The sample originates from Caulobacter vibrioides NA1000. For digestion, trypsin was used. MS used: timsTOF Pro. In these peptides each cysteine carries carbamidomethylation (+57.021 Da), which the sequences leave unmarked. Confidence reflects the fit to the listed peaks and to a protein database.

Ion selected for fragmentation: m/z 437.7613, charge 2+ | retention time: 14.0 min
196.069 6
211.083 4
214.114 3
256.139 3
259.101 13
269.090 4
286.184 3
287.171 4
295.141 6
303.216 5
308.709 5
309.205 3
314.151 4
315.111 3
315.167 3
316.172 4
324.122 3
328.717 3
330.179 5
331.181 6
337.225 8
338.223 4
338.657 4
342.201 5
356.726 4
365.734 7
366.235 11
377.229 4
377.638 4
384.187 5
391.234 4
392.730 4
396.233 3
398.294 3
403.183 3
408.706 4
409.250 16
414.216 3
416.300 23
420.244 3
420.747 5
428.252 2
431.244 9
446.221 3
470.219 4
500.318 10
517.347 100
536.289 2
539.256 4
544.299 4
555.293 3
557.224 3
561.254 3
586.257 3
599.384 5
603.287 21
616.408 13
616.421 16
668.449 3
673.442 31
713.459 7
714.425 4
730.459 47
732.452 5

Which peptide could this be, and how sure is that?
  GSGGVTLKR, high

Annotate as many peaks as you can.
{"b4": 259.101, "y2-NH3": 286.184, "y2": 303.216, "y5++": 308.709, "int GGVT": 315.167, "y6++": 337.225, "y7-H2O++": 356.726, "y7++": 365.734, "y8++": 409.250, "y3": 416.300, "y4-NH3": 500.318, "y4": 517.347, "y5-NH3": 599.384, "y5": 616.408, "y6": 673.442, "y7": 730.459}